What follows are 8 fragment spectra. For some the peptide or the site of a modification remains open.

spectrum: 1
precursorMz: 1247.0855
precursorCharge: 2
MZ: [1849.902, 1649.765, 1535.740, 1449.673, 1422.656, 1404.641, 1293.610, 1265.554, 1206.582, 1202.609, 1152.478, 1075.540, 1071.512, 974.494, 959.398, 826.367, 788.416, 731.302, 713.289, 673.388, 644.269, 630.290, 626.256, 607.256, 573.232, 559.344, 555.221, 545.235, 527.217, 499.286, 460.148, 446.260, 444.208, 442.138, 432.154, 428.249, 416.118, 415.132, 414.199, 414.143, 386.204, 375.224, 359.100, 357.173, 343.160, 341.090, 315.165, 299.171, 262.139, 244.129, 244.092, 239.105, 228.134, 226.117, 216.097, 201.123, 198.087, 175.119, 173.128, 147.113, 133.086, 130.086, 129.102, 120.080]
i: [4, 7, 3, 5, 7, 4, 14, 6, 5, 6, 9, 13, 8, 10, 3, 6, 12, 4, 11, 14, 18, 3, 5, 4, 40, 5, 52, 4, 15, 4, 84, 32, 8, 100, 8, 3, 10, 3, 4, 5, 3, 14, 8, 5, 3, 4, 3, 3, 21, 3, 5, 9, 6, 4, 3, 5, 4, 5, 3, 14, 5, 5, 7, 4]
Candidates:
1. C[Pyro-carbamidomethyl]TNTLASLNLESMTWDNIALDK	70%
Identified fragments: b4-H2O 442.138 | b4 460.148 | b5-H2O 555.221 | b5 573.232 | y4 446.260 | y2 262.139 | b6 644.269 | y6 673.388 | y3 375.224 | y1 147.113 | y11 1293.610 | y9 1075.540 | y7 788.416 | b7-H2O 713.289 | y8 974.494 | b10 1071.512 | b3 359.100 | a4 432.154 | internal NLES 444.208 | y12 1422.656 | y14 1649.765 | y1-H2O 129.102 | internal LN 228.134 | b8-H2O 826.367 | b6-H2O 626.256 | y1-NH3 130.086 | internal SL 201.123 | y5 559.344 | y10 1206.582 | a5 545.235 | y16 1849.902 | y12-H2O 1404.641 | b7 731.302 | internal DNIA 414.199 | b3-H2O 341.090 | internal TN-H2O 198.087 | y2-H2O 244.129 | internal SLN 315.165 | internal DNI 343.160 | internal TN 216.097 | y4-H2O 428.249 | internal SL-CO 173.128 | internal NIA 299.171 | internal ASLN 386.204 | y13 1535.740

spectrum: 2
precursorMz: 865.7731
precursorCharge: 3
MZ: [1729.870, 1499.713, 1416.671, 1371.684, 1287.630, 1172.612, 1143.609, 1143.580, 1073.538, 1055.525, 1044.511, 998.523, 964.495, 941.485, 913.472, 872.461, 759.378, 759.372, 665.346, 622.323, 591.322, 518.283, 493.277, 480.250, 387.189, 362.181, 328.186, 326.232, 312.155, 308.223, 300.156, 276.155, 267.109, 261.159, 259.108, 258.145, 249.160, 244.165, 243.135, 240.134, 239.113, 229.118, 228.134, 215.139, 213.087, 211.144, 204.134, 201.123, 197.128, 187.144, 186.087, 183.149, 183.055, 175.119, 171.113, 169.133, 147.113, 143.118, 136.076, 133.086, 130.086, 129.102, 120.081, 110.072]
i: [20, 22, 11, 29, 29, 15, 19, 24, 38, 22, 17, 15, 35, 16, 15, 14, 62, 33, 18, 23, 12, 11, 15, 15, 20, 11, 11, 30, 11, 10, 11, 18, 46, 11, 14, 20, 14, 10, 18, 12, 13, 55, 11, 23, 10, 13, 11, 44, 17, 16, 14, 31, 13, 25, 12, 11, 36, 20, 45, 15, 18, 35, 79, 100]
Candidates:
1. HELIEHLSNVDETLGELFLEEK isolated at M+1	99%
Molecular formula: C115H180N28O40; Monoisotopic mass: 2593.2912 Da; Explained intensity: 65%; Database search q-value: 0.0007
Identified fragments: H immonium 110.072 | F immonium 120.081 | b6 759.378 | b2 267.109 | internal LS 201.123 | b9 1073.538 | y1 147.113 | y8 964.495 | y1-H2O 129.102 | b13++ 759.372 | b11 1287.630 | b5 622.323 | internal TL 215.139 | b13-H2O 1499.713 | b9-H2O 1055.525 | internal LG-CO 143.118 | y2-H2O 258.145 | y3-H2O 387.189 | y2 276.155 | internal EL 243.135 | y1-NH3 130.086 | y5 665.346 | internal TL-H2O 197.128 | b8-H2O 941.485 | internal TL-CO 187.144 | b8++ 480.250 | b4 493.277 | b10 1172.612 | b7 872.461 | a2 239.113 | internal LG 171.113 | internal LF 261.159 | internal LGE 300.156 | b3-H2O 362.181 | b12 1416.671 | y4 518.283

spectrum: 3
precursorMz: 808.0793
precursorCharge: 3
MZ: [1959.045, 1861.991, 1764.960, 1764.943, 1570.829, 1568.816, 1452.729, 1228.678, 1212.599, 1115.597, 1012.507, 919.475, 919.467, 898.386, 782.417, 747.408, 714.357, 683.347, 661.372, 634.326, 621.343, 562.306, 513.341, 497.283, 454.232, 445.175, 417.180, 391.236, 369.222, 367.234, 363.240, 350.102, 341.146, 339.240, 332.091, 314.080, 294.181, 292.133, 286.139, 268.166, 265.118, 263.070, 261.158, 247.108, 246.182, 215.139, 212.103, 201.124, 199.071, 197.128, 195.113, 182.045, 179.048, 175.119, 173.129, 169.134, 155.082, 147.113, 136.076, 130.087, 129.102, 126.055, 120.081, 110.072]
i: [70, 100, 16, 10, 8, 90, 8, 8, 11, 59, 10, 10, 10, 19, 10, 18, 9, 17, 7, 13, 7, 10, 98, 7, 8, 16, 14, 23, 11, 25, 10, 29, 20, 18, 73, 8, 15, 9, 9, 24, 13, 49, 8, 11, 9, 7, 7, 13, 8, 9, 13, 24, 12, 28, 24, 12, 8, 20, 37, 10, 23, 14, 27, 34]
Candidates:
1. DM[Oxidation]SIPPPVPNEIPVHVGEQPPR isolated at M+1	99%
Molecular formula: C107H169N29O33S; Monoisotopic mass: 2420.2158 Da; Explained intensity: 58%; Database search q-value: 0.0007
Identified fragments: y17 1861.991 | y14 1568.816 | b3-H2O 332.091 | y18 1959.045 | y10 1115.597 | b2 263.070 | H immonium 110.072 | b3 350.102 | y1 175.119 | internal SI-CO 173.129 | internal PPPV 391.236 | internal PNE 341.146 | y6 683.347 | b4-H2O 445.175 | internal PPV 294.181 | internal PP 195.113 | internal SI 201.124 | internal PV-CO 169.134 | y3 369.222 | y8 919.475 | y16 1764.943 | y7 782.417 | internal PV 197.128 | internal VGE 286.139 | b2-CH4SO 199.071 | y11 1228.678 | internal PNEI 454.232 | y4 497.283 | internal PN 212.103

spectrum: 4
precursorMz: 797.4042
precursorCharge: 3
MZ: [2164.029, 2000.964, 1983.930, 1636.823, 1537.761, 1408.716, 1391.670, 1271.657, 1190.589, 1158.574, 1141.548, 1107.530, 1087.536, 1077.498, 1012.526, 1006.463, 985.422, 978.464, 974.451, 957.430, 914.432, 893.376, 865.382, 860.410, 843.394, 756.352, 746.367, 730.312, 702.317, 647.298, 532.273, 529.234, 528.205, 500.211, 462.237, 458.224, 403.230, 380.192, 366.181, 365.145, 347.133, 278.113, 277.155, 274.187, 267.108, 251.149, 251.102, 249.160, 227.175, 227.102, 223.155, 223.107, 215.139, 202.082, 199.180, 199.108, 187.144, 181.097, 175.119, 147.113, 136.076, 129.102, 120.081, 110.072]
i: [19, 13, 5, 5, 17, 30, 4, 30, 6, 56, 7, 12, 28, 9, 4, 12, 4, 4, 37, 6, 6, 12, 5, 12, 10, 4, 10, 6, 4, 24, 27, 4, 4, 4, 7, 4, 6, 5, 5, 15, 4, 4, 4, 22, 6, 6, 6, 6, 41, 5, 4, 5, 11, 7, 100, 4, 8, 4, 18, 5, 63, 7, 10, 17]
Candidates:
1. LLYSNYVEHLAINNVDEEVR	99%
Molecular formula: C106H164N28O35; Monoisotopic mass: 2389.1914 Da; Explained intensity: 79%; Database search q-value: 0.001
Identified fragments: a2 199.180 | Y immonium 136.076 | y10 1158.574 | b2 227.175 | y8 974.451 | y12 1408.716 | y11 1271.657 | y9 1087.536 | y4 532.273 | y5 647.298 | y2 274.187 | y18 2164.029 | y1 175.119 | H immonium 110.072 | y13 1537.761 | internal YSN 365.145 | y17 2000.964 | y7 860.410 | y6 746.367 | y10-NH3 1141.548 | internal SN 202.082 | internal HL 251.149 | internal EH 267.108 | y3 403.230 | internal LY-CO 249.160 | internal YS 251.102 | y8-NH3 957.430 | internal YS-CO 223.107 | internal EHL 380.192 | y14 1636.823 | y17-NH3 1983.930 | internal NY 278.113 | internal YSN-H2O 347.133 | internal HL-CO 223.155 | internal LY 277.155 | internal YSNY 528.205

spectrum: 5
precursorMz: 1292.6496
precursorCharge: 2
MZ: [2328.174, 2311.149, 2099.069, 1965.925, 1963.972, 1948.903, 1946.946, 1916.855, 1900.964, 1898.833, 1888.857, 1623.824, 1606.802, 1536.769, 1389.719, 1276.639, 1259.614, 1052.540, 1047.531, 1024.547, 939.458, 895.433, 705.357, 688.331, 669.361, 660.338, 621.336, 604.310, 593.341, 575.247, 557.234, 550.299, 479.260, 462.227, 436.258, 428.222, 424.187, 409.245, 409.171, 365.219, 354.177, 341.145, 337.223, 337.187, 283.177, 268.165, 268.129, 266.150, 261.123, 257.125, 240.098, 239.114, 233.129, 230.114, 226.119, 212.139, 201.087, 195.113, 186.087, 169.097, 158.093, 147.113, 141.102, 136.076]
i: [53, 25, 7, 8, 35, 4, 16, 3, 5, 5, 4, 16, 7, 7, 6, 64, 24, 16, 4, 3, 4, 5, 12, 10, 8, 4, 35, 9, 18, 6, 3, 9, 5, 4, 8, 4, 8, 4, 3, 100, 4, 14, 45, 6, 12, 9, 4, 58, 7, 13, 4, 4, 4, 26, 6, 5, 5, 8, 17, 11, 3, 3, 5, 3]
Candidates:
1. NAAPPAVPQDSFIPQRPQNQPTPN	90%
Molecular formula: C113H174N34O36; Monoisotopic mass: 2583.2830 Da; Explained intensity: 73%; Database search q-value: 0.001
Identified fragments: internal PPAV 365.219 | y11 1276.639 | internal APP 266.150 | y21 2328.174 | b7 621.336 | y17 1963.972 | y2 230.114 | y21-NH3 2311.149 | y11-NH3 1259.614 | a7 593.341 | b2 186.087 | y14 1623.824 | y17-NH3 1946.946 | internal PQD 341.145 | b3 257.125 | internal AP 169.097 | internal PQDSFI 688.331 | b7-NH3 604.310 | internal PAV 268.165 | internal PP 195.113 | y14-NH3 1606.802 | internal PQ 226.119 | y12 1389.719 | internal PQDSF 575.247 | internal AAPP 337.187 | y8 895.433 | internal AP-CO 141.102 | b3-NH3 240.098 | b3-H2O 239.114 | b4 354.177 | a2 158.093

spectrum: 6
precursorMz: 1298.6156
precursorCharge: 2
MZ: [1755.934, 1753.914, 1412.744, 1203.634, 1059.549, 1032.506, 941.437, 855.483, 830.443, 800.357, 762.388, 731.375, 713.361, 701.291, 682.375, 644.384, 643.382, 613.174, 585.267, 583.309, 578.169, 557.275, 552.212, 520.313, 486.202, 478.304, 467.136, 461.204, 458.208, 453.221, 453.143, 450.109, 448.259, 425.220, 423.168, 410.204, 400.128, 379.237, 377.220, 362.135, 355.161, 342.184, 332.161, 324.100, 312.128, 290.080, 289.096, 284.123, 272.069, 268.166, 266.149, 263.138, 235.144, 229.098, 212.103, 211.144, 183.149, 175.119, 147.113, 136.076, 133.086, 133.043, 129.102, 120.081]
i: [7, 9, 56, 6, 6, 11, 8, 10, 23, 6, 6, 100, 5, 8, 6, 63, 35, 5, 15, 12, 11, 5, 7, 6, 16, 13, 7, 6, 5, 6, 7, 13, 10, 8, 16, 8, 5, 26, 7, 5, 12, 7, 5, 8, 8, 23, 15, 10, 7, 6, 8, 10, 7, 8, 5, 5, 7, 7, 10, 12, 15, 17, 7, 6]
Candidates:
1. VYC[Carbamidomethyl]EC[Carbamidomethyl]QPMLPLGLSDVPGEAMVK isolated at M+3	99%
Molecular formula: C112H181N27O35S4; Monoisotopic mass: 2592.2096 Da; Explained intensity: 52%; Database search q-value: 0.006
Identified fragments: y7 731.375 | y14 1412.744 | y8 830.443 | C(cam) immonium 133.043 | internal PGEAM 486.202 | b3 423.168 | internal PGEAMV 585.267 | internal C[Carbamidomethyl]EC[Carbamidomethyl] 450.109 | internal PLGLSD 583.309 | Y immonium 136.076 | internal PGEA 355.161 | y10 1032.506 | internal C[Carbamidomethyl]EC[Carbamidomethyl]Q 578.169 | internal PGE 284.123 | y1 147.113 | b2 263.138 | y4 448.259 | y17 1753.914 | b4 552.212 | internal YC[Carbamidomethyl]E 453.143 | y3 377.220 | a2 235.144 | y1-H2O 129.102 | internal PML 342.184 | internal PLG 268.166 | internal YC[Carbamidomethyl]EC[Carbamidomethyl] 613.174 | y7-H2O 713.361

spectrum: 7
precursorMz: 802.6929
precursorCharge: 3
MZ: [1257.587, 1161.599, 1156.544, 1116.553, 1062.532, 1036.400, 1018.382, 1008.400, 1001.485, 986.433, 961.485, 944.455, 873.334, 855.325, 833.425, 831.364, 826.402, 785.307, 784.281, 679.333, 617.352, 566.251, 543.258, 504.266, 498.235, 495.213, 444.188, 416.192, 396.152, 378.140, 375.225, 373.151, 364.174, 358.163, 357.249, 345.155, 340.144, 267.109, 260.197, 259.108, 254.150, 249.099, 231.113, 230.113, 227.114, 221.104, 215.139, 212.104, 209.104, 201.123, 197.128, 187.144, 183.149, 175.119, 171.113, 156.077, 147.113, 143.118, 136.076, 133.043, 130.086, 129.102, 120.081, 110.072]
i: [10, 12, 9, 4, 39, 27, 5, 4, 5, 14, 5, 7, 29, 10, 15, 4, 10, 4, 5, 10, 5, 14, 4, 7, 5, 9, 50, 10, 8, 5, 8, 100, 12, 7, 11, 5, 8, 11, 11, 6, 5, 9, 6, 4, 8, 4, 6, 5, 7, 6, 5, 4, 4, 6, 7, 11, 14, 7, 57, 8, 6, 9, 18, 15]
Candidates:
1. EHEAGYDAYITGLC[Carbamidomethyl]FLAMHAH	99%
Molecular formula: C107H152N28O32S2; Monoisotopic mass: 2405.0569 Da; Explained intensity: 47%; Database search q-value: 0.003
Identified fragments: Y immonium 136.076 | b8 873.334 | b9 1036.400 | F immonium 120.081 | H immonium 110.072 | y5 566.251 | y8 986.433 | y3 364.174 | y1 156.077 | b2 267.109 | b8-H2O 855.325 | y11 1257.587 | y7 826.402 | y6 679.333 | y10 1156.544 | y4 495.213 | b2-H2O 249.099 | y2 227.114 | b3 396.152 | C(cam) immonium 133.043 | internal AMH 340.144 | internal GL-CO 143.118 | y2-H2O 209.104 | internal GL 171.113 | internal IT 215.139 | b3-H2O 378.140 | internal IT-H2O 197.128 | b9-H2O 1018.382 | internal IT-CO 187.144 | a9 1008.400

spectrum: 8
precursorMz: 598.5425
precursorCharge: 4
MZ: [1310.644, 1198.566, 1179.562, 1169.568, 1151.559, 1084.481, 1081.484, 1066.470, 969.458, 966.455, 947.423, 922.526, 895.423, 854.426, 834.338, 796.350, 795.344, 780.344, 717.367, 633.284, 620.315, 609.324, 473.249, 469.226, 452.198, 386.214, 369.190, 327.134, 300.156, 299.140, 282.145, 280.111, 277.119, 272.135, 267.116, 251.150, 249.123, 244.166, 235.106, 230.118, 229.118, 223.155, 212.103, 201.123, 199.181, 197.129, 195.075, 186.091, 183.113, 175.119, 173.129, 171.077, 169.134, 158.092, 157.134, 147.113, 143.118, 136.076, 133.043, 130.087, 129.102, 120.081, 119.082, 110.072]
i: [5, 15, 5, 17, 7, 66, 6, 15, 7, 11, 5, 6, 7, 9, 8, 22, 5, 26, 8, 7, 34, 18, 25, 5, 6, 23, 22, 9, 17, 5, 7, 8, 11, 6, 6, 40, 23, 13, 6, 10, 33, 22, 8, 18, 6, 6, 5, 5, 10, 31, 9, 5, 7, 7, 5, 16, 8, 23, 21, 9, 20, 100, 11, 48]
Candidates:
1. HLHTLDHN[Deamidated]DIITSLC[Carbamidomethyl]FSPNR	98%
Molecular formula: C103H159N31O33S; Monoisotopic mass: 2390.1437 Da; Explained intensity: 61%; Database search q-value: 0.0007
Identified fragments: F immonium 120.081 | b9 1084.481 | H immonium 110.072 | b2 251.150 | y5 620.315 | internal LD 229.118 | y1 175.119 | y6 780.344 | y4 473.249 | y3 386.214 | a2 223.155 | y3-NH3 369.190 | C(cam) immonium 133.043 | internal SL 201.123 | b9-H2O 1066.470 | internal SL-H2O 183.113 | b7 854.426 | internal SL-CO 173.129 | internal PN 212.103 | b6 717.367 | y1-NH3 158.092 | b8 969.458 | y2-NH3 272.135 | internal FS 235.106 | b10-H2O 1179.562 | b11 1310.644

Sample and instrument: Organisms in this study: Spodoptera frugiperda and Trichoplusia ni. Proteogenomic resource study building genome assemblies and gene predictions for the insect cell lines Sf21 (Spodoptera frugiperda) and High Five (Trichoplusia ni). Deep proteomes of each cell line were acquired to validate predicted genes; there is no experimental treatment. Digestion enzyme: trypsin. Fragment peaks have been charge-reduced to 1+ wherever their charge could be determined.